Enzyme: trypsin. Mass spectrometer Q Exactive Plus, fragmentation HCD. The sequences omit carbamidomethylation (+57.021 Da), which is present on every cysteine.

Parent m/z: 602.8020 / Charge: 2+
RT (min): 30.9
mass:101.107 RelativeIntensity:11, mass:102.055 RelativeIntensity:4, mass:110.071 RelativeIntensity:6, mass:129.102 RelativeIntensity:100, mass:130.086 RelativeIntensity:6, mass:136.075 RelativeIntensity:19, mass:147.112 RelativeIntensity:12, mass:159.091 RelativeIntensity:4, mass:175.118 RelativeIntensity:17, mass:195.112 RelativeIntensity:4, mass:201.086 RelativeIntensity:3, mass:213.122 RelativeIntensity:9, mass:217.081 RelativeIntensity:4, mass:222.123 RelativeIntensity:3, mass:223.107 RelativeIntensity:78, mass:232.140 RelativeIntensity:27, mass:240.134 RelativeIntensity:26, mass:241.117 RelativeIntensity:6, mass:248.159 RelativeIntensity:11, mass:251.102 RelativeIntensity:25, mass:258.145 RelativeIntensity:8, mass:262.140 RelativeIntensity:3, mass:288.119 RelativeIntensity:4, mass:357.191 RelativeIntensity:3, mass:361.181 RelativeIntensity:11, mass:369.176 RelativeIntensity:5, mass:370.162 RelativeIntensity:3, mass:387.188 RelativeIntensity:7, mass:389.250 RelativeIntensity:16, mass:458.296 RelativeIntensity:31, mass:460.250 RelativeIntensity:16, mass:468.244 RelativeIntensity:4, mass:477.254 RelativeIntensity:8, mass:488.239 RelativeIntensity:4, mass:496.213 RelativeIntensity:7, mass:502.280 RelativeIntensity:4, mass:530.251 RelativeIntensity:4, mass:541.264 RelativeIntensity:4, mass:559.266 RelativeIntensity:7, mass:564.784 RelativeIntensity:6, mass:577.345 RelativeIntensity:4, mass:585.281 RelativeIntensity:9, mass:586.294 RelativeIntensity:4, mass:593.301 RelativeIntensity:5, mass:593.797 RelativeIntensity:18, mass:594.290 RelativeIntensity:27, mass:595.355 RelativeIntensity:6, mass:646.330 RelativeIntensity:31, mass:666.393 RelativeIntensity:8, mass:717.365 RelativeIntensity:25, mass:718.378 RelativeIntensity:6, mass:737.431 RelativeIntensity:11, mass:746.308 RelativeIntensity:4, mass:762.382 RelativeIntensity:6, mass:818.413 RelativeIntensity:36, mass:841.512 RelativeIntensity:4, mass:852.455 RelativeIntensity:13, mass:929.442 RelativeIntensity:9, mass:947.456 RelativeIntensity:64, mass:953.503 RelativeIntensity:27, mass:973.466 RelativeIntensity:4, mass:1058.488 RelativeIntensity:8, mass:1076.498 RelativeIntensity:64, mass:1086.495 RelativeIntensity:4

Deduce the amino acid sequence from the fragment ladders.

For precursor m/z 602.8020 and charge 2+: neutral mass 1203.589 Da.

y series read C-terminus first; origin at water plus a proton (19.018):
y1 175.118: +156.100 = R
y2 232.140: +57.022 = G
y3 361.181: +129.041 = E
y4 460.250: +99.069 = V
y5 646.330: +186.080 = W
y6 717.365: +71.035 = A
y7 818.413: +101.048 = T
y8 947.456: +129.043 = E
y9 1076.498: +129.042 = E
Interval from the last y ion to the full peptide (MH+): 128.10 = K

b-ion series, N-terminus onward, starting at 1.007 (a proton):
b2 258.145: +257.138 = perhaps E + K, or R + T (order unknown)
b3 387.188: +129.043 = E
b4 488.239: +101.051 = T
b5 559.266: +71.027 = A
b? 973.466: +414.200 = a gap that this step does not resolve
Mass difference, last b ion to MH+ minus H2O: 213.12 = perhaps G + R, or N + V (order unknown)

The peptide assignment is KEETAWVEGR, for which the calculated mass is 1203.588 Da.

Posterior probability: 99%
Matched peaks: 1076.498 = y9, 947.456 = y8, 818.413 = y7, 646.330 = y5, 232.140 = y2, 594.290 = precursor-NH3 2+, 240.134 = b2-H2O, 717.365 = y6, 593.797 = precursor-H2O 2+, 175.118 = y1, 460.250 = y4, 361.181 = y3, 101.107 = a1, 929.442 = y8-H2O, 258.145 = b2, 1058.488 = y9-H2O, 559.266 = b5, 387.188 = b3, 241.117 = b2-NH3, 369.176 = b3-H2O, 159.091 = Imm-W, 973.466 = b8, 102.055 = Imm-E, 488.239 = b4, 541.264 = b5-H2O, 357.191 = AWV internal, 370.162 = b3-NH3